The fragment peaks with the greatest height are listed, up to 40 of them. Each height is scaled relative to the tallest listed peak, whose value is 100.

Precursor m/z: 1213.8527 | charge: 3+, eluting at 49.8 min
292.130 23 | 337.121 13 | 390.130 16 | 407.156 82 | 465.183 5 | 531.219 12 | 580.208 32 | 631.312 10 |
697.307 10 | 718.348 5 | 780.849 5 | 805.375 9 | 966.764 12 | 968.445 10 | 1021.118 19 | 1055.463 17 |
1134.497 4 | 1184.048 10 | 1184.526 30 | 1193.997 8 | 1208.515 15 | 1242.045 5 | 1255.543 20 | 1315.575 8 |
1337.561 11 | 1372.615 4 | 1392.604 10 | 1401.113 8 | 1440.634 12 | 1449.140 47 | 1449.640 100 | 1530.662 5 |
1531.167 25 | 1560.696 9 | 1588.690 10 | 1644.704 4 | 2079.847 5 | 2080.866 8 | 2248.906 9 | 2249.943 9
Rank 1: [Acetyl]-MYQDYPGNFDTSSRGSSGSPAHAESYSSGGGGQQK
Conf.: 90%
Mods: acetylation on the N-terminus
Calculated mass: 3638.5240 Da
Mass error: +3.4 ppm
Bonds covered: 14 of 34
From protein: Fos-related antigen 2 (FOSL2, P15408)
Residues: 1-35
Species: Homo sapiens
Residues the ladder does not order: M1-Y2, P6-D10, T11-S19, P20-A21, G29-K35
Fragment ions:
| m/z | ion |
|---|---|
| 337.121 | b2 |
| 407.156 | int. YQD |
| 465.183 | b3 |
| 531.219 | int. PGNFD |
| 580.208 | b4 |
| 631.312 | y7 |
| 718.348 | y8 |
| 780.849 | y16++ |
| 805.375 | y9 |
| 968.445 | y10 |
| 1055.463 | y11 |
| 1184.048 | y25++ |
| 1184.526 | y12 |
| 1255.543 | y13 |
| 1392.604 | y14 |
| 1440.634 | y30-NH3++ |
| 1449.140 | y30++ |
| 1449.640 | y30++ M+1 |
| 1530.662 | y31++ |
| 1560.696 | y16 |
| 2079.847 | b19 |
| 2080.866 | b19 M+1 |

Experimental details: The sample was taken from Homo sapiens. Sample conditions: strain: U2OS; treatment: hydroxyurea; time: 24 h; extract: His10-SUMO-2 conjugate purification (denaturing). Digestion was done with trypsin. Fragmentation method: HCD.